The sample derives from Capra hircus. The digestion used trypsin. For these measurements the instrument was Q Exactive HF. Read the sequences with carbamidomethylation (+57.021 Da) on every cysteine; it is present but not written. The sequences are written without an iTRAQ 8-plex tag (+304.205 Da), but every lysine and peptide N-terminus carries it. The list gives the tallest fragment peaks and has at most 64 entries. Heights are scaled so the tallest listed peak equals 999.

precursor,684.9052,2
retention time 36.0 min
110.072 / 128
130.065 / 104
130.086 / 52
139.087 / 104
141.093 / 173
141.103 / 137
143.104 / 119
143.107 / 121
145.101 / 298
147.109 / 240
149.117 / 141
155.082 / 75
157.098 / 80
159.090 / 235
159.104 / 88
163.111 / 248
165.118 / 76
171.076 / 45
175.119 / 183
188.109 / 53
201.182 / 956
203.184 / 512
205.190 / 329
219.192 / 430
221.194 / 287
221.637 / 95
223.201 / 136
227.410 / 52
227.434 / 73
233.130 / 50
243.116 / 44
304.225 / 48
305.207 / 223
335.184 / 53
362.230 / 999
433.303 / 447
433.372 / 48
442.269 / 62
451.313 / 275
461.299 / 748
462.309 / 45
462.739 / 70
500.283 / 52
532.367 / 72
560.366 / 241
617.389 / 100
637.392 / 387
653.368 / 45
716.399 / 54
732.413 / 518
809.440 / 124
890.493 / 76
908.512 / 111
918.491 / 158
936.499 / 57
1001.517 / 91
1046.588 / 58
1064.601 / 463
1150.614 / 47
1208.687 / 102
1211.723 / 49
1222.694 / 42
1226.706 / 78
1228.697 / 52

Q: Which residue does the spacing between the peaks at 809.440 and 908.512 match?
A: Delta = 99.072; match: valine (V) (residue mass 99.068).

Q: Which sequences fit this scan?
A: GVVGDWK
Probability correct: 98%

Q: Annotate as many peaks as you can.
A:
451.313	y1
637.392	y2
809.440	y4
908.512	y5
362.230	b1
461.299	b2
560.366	b3
617.389	b4
732.413	b5
918.491	b6
890.493	y5-H2O
433.303	a2
532.367	a3
159.090	imm W
305.207	intact tag